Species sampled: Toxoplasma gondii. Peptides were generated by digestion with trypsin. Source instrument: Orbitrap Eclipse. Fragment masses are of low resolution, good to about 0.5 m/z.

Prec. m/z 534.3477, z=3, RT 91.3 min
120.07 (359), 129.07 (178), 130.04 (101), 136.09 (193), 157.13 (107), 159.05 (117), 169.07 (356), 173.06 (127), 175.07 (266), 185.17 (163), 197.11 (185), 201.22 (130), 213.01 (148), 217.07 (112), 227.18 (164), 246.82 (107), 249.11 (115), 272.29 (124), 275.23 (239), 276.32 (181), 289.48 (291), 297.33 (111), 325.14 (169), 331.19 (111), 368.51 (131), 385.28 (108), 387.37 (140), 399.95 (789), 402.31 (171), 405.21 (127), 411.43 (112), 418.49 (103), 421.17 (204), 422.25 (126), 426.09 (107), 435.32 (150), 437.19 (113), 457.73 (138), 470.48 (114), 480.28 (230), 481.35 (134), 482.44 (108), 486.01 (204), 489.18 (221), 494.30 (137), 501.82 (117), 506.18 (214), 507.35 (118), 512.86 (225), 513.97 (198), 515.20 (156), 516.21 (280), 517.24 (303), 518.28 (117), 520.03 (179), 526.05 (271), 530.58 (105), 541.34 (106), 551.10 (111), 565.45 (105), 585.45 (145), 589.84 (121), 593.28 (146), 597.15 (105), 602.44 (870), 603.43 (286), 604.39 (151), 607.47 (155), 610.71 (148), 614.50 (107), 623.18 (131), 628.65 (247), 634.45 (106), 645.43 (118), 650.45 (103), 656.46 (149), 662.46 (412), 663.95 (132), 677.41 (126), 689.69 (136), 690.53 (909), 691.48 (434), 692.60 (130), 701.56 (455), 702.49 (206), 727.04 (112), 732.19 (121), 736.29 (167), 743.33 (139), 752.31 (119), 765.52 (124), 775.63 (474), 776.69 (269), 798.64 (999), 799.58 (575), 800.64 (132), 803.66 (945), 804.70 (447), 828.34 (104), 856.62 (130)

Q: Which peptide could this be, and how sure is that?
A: RPLLPLLPVSLNLR, probability 0.99

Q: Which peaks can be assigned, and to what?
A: 175.07 = y1; 399.95 = y7²⁺; 402.31 = y3 or b7²⁺; 480.28 = b4; 512.86 = y9²⁺; 602.44 = y5; 603.43 = y5 iso1; 690.53 = b6; 691.48 = b6 iso1; 701.56 = y6; 702.49 = y6 iso1; 798.64 = y7; 799.58 = y7 iso1; 803.66 = b7; 804.70 = b7 iso1

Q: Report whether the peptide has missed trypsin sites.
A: No site was missed.

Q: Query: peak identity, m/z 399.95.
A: Peak at m/z 399.95, assigned y7²⁺: the last 7 residues (PVSLNLR), charge 2+.

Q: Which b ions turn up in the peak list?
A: b4, b6 and b7.

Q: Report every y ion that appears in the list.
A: y1, y5, y6, y7 and y9.